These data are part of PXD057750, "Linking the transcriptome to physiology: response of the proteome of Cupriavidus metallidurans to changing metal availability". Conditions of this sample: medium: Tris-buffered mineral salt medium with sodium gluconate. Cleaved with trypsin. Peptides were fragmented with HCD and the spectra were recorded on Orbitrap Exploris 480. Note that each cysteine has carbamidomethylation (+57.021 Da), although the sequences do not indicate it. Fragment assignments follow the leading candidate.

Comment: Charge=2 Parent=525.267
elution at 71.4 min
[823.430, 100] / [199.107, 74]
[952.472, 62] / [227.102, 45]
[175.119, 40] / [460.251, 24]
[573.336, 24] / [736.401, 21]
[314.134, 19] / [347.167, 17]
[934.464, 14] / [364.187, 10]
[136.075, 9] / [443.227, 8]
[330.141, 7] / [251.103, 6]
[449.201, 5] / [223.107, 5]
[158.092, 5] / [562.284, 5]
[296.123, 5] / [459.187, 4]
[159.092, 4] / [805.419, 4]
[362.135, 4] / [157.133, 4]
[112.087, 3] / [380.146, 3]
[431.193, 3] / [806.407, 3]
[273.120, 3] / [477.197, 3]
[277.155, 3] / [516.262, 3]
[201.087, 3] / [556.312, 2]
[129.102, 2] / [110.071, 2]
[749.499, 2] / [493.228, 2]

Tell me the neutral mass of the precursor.
1048.519 Da, obtained as 2 × (m/z − 1.00728).

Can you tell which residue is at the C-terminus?
Arginine (R).

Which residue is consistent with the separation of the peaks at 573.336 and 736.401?
A gap of 163.065 fits tyrosine (Y), residue mass 163.063.

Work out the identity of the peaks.
112.087: R-NH3 immonium
136.075: Y immonium
158.092: y1-NH3
175.119: y1
199.107: a2
223.107: int(SY-CO)
227.102: b2
251.103: int(SY)
273.120: y2-NH3
277.155: int(YL)
296.123: b3-H2O
314.134: b3
330.141: y3-NH3
347.167: y3
362.135: int(ESY-H2O)
364.187: int(SYL)
380.146: int(ESY)
443.227: y4-NH3
449.201: a4
459.187: b4-H2O
460.251: y4
477.197: b4
493.228: int(ESYL)
516.262: precursor-H2O++
556.312: y5-NH3
573.336: y5
736.401: y6
805.419: y7-H2O
806.407: y7-NH3
823.430: y7
934.464: y8-H2O
952.472: y8

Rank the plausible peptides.
PESYLLGDR
Confidence in the match: almost certain
Not ruled out: none